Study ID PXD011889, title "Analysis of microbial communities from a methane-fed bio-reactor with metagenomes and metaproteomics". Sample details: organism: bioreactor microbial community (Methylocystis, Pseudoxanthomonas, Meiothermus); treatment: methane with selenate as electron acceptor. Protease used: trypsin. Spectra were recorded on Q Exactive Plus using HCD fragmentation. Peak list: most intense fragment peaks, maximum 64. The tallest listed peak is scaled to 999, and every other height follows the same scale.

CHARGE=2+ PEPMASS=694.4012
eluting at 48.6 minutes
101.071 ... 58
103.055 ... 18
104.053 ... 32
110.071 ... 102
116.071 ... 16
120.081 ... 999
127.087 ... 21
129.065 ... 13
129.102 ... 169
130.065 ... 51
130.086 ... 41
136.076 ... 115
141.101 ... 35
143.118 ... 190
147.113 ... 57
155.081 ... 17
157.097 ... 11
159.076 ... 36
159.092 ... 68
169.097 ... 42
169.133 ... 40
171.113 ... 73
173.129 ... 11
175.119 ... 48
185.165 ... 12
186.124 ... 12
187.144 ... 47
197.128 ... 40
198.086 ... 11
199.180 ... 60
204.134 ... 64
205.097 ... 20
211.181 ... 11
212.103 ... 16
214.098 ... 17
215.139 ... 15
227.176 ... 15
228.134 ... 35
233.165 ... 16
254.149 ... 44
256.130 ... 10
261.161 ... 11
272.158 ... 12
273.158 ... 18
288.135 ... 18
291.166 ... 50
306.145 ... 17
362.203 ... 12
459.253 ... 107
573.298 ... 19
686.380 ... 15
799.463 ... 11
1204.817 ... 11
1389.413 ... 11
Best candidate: GLFGTLIINPASGK
Match probability: 0.99
Formula: C64H106N16O18; Mass error: +0.5 ppm; Matched intensity: 77%; Backbone bonds with an ion: 9 of 13; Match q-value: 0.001; Protein match: Copper oxidase (EHO51_20025, A0A3G8MB86); Residues: 155-168; Measured neutral mass: 1386.788 Da
Fragment matches:
immonium F	120.081
a2	143.118
y1-18	129.102
y5	459.253
b2	171.113
y2	204.134
int(LI-28)	199.180
y1	147.113
y3	291.166
int(TL-28)	187.144
int(GTL-18)	254.149
int(PA)	169.097
y1-17	130.086
int(TL-18)	197.128
int(GT)	159.076
int(IN)	228.134
int(PA-28)	141.101
int(FG)	205.097
y6	573.298
int(FGT-18)	288.135
y3-18	273.158
int(FGT)	306.145
int(LF-28)	233.165
int(NP)	212.103
int(TL)	215.139
y7	686.380
int(LI)	227.176
int(GTL)	272.158
y4	362.203
y2-18	186.124
int(LF)	261.161
y8	799.463
int(PAS)	256.130